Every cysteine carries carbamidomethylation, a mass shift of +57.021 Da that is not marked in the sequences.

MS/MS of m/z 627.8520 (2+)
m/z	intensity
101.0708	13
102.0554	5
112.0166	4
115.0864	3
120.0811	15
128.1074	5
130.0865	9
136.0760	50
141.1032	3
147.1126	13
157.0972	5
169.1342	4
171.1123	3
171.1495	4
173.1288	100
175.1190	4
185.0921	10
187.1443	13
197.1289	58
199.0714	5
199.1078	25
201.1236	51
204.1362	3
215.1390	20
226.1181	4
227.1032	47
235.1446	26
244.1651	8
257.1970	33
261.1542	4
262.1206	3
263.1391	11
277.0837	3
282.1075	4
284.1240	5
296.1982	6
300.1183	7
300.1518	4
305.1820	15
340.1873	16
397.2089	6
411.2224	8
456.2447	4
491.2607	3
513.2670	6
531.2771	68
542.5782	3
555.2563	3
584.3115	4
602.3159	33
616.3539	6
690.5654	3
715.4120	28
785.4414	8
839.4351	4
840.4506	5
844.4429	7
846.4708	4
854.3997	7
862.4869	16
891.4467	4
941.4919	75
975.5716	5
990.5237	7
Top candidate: ITVPEIAPETGK (99%)
Modified residues: none
Theoretical neutral mass: 1253.6867 Da
Error: +2.2 ppm
Intensity explained: 38%
Cleavages seen: 8 of 11
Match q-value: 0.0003
From protein: Oxidoreductase (gltA, S5ZM04)
Order taken from the database: I1-T2, E5-I6, P8-E9
Peak labels: 102.0554: Imm-E; 130.0865: y1-NH3; 147.1126: y1; 187.1443: a2; 197.1289: b2-H2O; 204.1362: y2; 215.1390: b2; 296.1982: b3-H2O; 305.1820: y3; 340.1873: internal PEI; 411.2224: internal PEIA; 513.2670: y5-H2O; 531.2771: y5; 584.3115: y6-H2O; 602.3159: y6; 844.4429: y8; 941.4919: y9

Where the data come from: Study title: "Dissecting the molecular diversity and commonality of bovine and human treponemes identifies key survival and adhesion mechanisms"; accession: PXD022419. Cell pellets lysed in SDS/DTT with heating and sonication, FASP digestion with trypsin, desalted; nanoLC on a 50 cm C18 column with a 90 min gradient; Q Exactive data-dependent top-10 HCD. Sample details: organism: Treponema pedis; material: cell pellet. Peptides were generated by digestion with trypsin. Measurements were performed with Q Exactive as the instrument.